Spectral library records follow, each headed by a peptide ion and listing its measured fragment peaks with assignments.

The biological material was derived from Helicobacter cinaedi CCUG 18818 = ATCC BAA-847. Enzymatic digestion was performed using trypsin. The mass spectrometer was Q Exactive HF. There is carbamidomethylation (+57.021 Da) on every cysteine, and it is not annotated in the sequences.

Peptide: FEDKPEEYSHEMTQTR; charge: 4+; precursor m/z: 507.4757
102.06(3.8) [Imm-E]
103.05(5.1)
110.07(20.3) [Imm-H]
120.08(100.0) [Imm-F]
129.10(51.3)
130.09(3.0)
136.08(7.0) [Imm-Y]
143.12(3.0)
147.11(5.6)
175.12(7.5) [y1]
186.09(3.7)
199.11(5.2) [internal-PE-CO]
209.09(4.3) [internal-PE-H2O]
226.12(13.0)
227.10(8.5) [internal-PE]
235.11(2.6)
244.13(4.3) [internal-DK]
249.12(12.5) [a2]
275.13(4.7)
276.17(2.8) [y2]
277.12(2.5) [b2]
337.15(3.0)
346.16(6.4)
356.14(10.2) [internal-PEE]
374.21(6.5)
404.22(4.3) [y3]
442.77(3.4)
443.27(15.5)
451.71(7.8) [y7++]
489.24(7.8)
495.22(3.8) [y8++]
503.22(4.0) [y12+++]
505.27(13.1) [y4]
519.21(3.3) [internal-PEEY]
535.31(4.6)
554.26(4.0)
576.76(2.8) [y9++]
615.27(3.2)
621.27(5.4)
621.61(7.9)
632.27(4.4) [y10-H2O++]
636.31(21.4) [y5]
641.27(4.3) [y10++]
659.35(15.7)
691.32(12.1)
696.78(3.0)
697.30(3.1)
705.80(4.4) [y11++]
730.39(7.8)
736.31(2.9)
745.32(3.8) [y12-H2O++]
745.82(3.9) [y12-NH3++]
754.33(27.7) [y12++]
765.35(22.8) [y6]
787.48(5.5)
788.49(8.0)
790.39(3.0)
815.48(4.3)
872.35(2.6)
885.54(5.6)
902.41(10.2) [y7]
989.45(9.1) [y8]
1152.50(5.0) [y9]
1281.54(3.0) [y10]
Conf.: confident, 99%

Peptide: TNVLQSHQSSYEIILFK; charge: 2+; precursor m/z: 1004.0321
120.08(18.9) [Imm-F]
129.10(28.8) [y1-H2O]
130.09(17.4) [y1-NH3]
136.08(13.5) [Imm-Y]
147.11(40.1) [y1]
216.10(100.0) [b2]
225.10(7.7) [internal-SH]
227.18(11.3) [internal-II]
233.17(8.6) [internal-LF-CO]
261.16(6.1) [internal-LF]
276.17(9.8) [y2-H2O]
287.17(6.2) [a3]
293.11(7.9) [internal-YE]
294.18(74.2) [y2]
304.01(15.7)
315.17(83.2) [b3]
407.27(55.9) [y3]
428.25(19.1) [b4]
487.25(17.0)
520.35(27.3) [y4]
556.31(7.5) [b5]
580.27(7.3)
609.30(10.9)
633.43(6.1) [y5]
673.82(10.7)
678.81(12.5) [b12-H2O++]
682.87(9.2) [y11++]
687.82(69.4) [b12++]
730.36(7.5)
735.36(6.6) [b13-H2O++]
744.37(18.5) [b13++]
752.41(9.5)
762.38(7.3) [b7-H2O]
780.40(12.3) [b7]
797.43(9.0)
819.32(12.2)
846.95(9.2) [y14++]
908.46(17.6) [b8]
932.42(17.0)
947.38(10.1)
958.46(6.8)
995.51(18.0) [b9]
1043.44(9.2)
1045.49(9.5)
1060.48(14.5)
1061.46(6.8)
1064.51(10.5) [b10-H2O]
1082.52(14.5) [b10]
1099.61(21.3) [y9]
1158.56(6.0)
1159.56(7.1)
1173.55(10.3)
1227.64(17.3) [y10]
1245.58(7.1) [b11]
1357.60(7.4) [b12-NH3]
1364.72(17.8) [y11]
1374.63(65.0) [b12]
1451.76(23.1) [y12]
1487.71(39.9) [b13]
1579.82(9.6) [y13]
1583.77(6.1) [b14-NH3]
1600.81(20.6) [b14]
1601.79(9.8)
1713.87(7.9) [b15]
Conf.: confident, 99%